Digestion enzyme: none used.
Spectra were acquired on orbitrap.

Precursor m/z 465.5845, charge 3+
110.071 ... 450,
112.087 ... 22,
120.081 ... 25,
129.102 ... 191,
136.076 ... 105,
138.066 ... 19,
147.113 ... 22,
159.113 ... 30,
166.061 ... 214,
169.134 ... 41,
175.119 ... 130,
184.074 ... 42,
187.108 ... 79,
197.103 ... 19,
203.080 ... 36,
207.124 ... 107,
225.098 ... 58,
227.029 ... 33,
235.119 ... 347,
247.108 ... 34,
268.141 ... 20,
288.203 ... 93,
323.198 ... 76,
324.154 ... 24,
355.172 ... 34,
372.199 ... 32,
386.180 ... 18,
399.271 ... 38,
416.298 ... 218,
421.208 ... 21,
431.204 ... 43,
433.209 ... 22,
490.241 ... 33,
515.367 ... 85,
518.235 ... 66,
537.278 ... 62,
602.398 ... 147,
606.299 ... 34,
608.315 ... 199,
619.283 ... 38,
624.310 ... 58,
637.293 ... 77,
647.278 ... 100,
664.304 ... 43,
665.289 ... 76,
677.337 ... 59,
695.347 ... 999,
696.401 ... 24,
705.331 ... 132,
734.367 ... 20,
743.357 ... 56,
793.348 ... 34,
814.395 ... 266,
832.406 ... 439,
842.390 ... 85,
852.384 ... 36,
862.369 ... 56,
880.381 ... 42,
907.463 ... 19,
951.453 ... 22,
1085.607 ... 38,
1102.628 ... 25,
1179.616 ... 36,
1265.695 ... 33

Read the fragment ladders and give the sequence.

The 3+ precursor at m/z 465.5845 corresponds to a neutral mass of 1393.732 Da.

The y series goes from the C-terminus, and its starting value is water plus a proton (19.018):
y1 175.119: +156.101 = R
y2 288.203: +113.084 = L/I
y3 416.298: +128.095 = K
y4 515.367: +99.069 = V
y5 602.398: +87.031 = S
y? 1102.628: +500.230 = a gap (residues unknown)
y? 1265.695: +163.067 = Y
From the last y ion up to MH+: 129.04 = E

Start at 1.007 (a proton) and follow the b series from the N-terminus:
b? 665.289: +664.282 = a gap (residues unknown)
b? 793.348: +128.059 = Q
b? 880.381: +87.033 = S

Joining the ladders at b 665.289 and y 1102.628: 372.17 = a mass that would fit W + W

So far the sequence reads EY(372.17 Da)QSVKLR, with masses in place of the unread parts. Mass does not tell L from I, so L stands for either.

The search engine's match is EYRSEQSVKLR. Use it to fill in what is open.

372.17: RSE, 372.176 by calculation
Total: 1393.731 Da calculated, 1393.732 Da from the precursor.

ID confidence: 99%
Ions assigned:
112.09 imm(R-NH3)
136.08 imm(Y)
175.12 y1
288.20 y2
399.27 y3-NH3
416.30 y3
431.20 b3-H2O
515.37 y4
518.24 b4-H2O
602.40 y5
637.29 a5
647.28 b5-H2O
665.29 b5
793.35 b6
852.38 a7
862.37 b7-H2O
880.38 b7
1085.61 y9-NH3
1102.63 y9
1265.70 y10